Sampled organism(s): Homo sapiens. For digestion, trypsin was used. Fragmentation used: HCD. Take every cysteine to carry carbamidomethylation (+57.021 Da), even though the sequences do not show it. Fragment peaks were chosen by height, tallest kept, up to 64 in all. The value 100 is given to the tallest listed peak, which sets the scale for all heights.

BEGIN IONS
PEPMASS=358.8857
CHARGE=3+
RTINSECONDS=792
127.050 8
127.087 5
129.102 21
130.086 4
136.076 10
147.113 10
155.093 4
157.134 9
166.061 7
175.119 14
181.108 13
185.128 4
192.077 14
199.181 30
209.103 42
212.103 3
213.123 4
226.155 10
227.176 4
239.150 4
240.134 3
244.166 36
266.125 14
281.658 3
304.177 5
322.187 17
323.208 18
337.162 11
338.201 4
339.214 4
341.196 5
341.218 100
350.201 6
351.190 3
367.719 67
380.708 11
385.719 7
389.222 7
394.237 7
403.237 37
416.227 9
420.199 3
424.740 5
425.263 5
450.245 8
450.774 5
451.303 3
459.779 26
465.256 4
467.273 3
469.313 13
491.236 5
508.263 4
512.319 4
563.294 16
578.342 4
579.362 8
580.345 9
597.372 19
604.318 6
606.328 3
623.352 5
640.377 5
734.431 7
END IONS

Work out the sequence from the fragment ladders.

The precursor ion at m/z 358.8857 carries charge 3+, so its neutral mass is 1073.635 Da.

y ions read from the C-terminal end; the starting point is water plus a proton (19.018):
y1 147.113: +128.095 = K
y2 244.166: +97.053 = P
y4 469.313: +225.147 = a gap consistent with K + P
y5 597.372: +128.059 = Q
Taking the last y ion from MH+ leaves 477.27 = an unread stretch

In the b series, reading runs from the N-terminus and begins at a proton (1.007):
b? 341.218: +340.211 = an unread stretch
b? 734.431: +393.213 = an unread stretch
Between the last b ion and the whole peptide (MH+ - H2O): 322.20 = an unread stretch

From b 341.218, y 597.372 and the neutral mass: 137.06 = H
From b 734.431, y 469.313 and the neutral mass: 128.09 = K
From b 734.431, y 244.166 and the neutral mass: 97.05 = P

From these steps alone: <gap 340.211>HQKPPK.

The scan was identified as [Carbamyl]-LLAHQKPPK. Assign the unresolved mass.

[Carbamyl]-LLA accounts for the 340.211 gap (calc. 340.211).
Peptide mass: 1073.635 Da (calculated).

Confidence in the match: confident
Ion assignments:
147.113	y1 +K
244.166	y2 +P
469.313	y4 +KP
597.372	y5 +Q
403.237	y7^2 +AH
459.779	y8^2 +L
341.218	b3 +[Carbamyl]-LLA
734.431	b6 +HQK
367.719	b6^2
130.086	y1-17
226.155	y2-18
451.303	y4-18
580.345	y5-17
323.208	b3-18
129.102	a1
157.134	int(LA-28)
181.108	int(AH-28)
185.128	int(LA)
209.103	int(AH)
266.125	int(HQ)
322.187	int(LAH)
337.162	int(AHQ)
450.245	int(LAHQ)
465.256	int(AHQK)